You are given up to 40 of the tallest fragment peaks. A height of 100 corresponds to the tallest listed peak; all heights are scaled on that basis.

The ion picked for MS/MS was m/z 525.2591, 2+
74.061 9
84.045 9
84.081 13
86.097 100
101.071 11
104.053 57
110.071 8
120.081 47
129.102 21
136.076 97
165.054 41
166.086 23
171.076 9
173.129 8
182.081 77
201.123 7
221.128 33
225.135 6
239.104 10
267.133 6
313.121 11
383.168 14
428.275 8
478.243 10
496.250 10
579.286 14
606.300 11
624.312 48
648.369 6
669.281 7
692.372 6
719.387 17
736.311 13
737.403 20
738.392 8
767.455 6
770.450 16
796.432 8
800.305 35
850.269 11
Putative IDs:
#1 GSHTIQIMY [high]
Modifications: none
Monoisotopic mass: 1048.5012 Da
Precursor error: +2.4 ppm
Cleavages seen: 5 of 8
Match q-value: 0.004
Order not fixed by the main ion series: G1-T4
Fragment annotation:
* 182.081 = y1 +Y
* 313.121 = y2 +M
* 383.168 = b4
* 496.250 = b5 +I
* 624.312 = b6 +Q
* 737.403 = b7 +I
* 478.243 = b5-H2O
* 606.300 = b6-H2O
* 719.387 = b7-H2O
* 74.061 = Imm-T
* 84.045 = Imm-Q-NH3
* 86.097 = Imm-L/I
* 101.071 = Imm-Q
* 104.053 = Imm-M
* 110.071 = Imm-H
* 136.076 = Imm-Y

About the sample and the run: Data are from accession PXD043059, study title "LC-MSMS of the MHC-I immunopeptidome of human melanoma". Species sampled: Homo sapiens. Experimental condition: extract: MHC class I immunoprecipitated peptides. The analysis was done without digesting the sample with a protease. The peptides were measured on orbitrap.